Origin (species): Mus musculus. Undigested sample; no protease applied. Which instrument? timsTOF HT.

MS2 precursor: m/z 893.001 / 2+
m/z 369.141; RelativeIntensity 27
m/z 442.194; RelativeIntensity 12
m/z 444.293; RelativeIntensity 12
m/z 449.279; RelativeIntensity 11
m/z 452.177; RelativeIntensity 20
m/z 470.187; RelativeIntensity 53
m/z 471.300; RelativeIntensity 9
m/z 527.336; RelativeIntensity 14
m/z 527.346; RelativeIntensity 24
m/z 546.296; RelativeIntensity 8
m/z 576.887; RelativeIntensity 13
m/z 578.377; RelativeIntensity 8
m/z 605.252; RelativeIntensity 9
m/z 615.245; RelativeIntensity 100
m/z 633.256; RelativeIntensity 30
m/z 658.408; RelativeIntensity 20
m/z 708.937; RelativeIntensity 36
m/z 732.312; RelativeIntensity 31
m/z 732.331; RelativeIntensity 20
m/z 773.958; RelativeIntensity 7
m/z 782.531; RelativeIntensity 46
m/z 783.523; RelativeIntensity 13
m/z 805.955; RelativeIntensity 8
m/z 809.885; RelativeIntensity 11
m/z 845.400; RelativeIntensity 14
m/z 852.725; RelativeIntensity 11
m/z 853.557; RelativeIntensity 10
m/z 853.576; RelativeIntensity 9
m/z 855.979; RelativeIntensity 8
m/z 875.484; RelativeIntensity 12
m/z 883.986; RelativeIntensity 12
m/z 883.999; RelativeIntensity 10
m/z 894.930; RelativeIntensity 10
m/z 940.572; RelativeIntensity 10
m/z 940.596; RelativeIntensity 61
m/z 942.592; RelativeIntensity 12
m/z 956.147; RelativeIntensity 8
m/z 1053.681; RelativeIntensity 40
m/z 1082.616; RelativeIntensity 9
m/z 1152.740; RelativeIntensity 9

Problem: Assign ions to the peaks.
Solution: y4 (444.293); y7 (782.531); y8 (853.557); y9 (940.596); y10 (1053.681); y10^2+ (527.346); y11 (1152.740); y11^2+ (576.887); y12^2+ (658.408); y13^2+ (708.937); b3 (369.141); b4 (470.187); b5 (633.256); b6 (732.312); b7 (845.400); b14^2+ (805.955); b4-H2O (452.177); b5-H2O (615.245); a4 (442.194); parent-H2O^2+ (883.999)

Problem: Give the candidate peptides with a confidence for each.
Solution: [Gln->pyro-Glu]-QEQTYVISAPKILRVG
Certainty: 0.99
Could also be: -

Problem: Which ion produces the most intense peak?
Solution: The peak at m/z 615.245 is assigned to b5-H2O, which represents the first 5 residues (QEQTY), charge 1+ after loss of water.

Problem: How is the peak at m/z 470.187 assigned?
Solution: The m/z 470.187 peak is b4, meaning the first 4 residues (QEQT), charge 1+.

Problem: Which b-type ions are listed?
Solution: b3, b4, b5, b6, b7 and b14.